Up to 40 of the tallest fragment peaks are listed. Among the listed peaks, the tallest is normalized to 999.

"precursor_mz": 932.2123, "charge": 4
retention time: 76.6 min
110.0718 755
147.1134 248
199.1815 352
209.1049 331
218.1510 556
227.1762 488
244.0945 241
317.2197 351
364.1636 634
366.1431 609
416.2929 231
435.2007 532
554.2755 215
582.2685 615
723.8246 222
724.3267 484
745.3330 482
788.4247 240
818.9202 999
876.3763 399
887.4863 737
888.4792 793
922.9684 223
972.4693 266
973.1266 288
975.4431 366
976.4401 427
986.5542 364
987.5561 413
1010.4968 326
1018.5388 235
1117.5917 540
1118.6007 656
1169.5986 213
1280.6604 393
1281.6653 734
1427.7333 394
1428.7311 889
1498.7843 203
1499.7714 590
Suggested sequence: ILVENEIGDENYDWSHMLQIGRPLDGESVIQR
ID confidence: tentative, 60%
Alternatives: other (tentative, 40%)
Explained peaks:
110.0718 755 <imm(H)>
147.1134 248 <unknown>
199.1815 352 <a2>
209.1049 331 <unknown>
218.1510 556 <unknown>
227.1762 488 <b2>
244.0945 241 <unknown>
317.2197 351 <unknown>
364.1636 634 <unknown>
366.1431 609 <unknown>
416.2929 231 <unknown>
435.2007 532 <unknown>
554.2755 215 <unknown>
582.2685 615 <unknown>
723.8246 222 <unknown>
724.3267 484 <unknown>
745.3330 482 <unknown>
788.4247 240 <y7>
818.9202 999 <unknown>
876.3763 399 <unknown>
887.4863 737 <unknown>
888.4792 793 <unknown>
922.9684 223 <unknown>
972.4693 266 <y25+++>
973.1266 288 <unknown>
975.4431 366 <unknown>
976.4401 427 <unknown>
986.5542 364 <unknown>
987.5561 413 <unknown>
1010.4968 326 <unknown>
1018.5388 235 <y18++>
1117.5917 540 <unknown>
1118.6007 656 <unknown>
1169.5986 213 <unknown>
1280.6604 393 <unknown>
1281.6653 734 <unknown>
1427.7333 394 <unknown>
1428.7311 889 <unknown>
1498.7843 203 <unknown>
1499.7714 590 <unknown>

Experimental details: Organism of origin: Saccharomyces cerevisiae. Recorded for this sample: material: mitochondria; genotype: fmp40 deletion; method: Orbitrap Exploris 480, DDA positive mode. The peptides come from proteins digested with trypsin. Ions fragmented via HCD.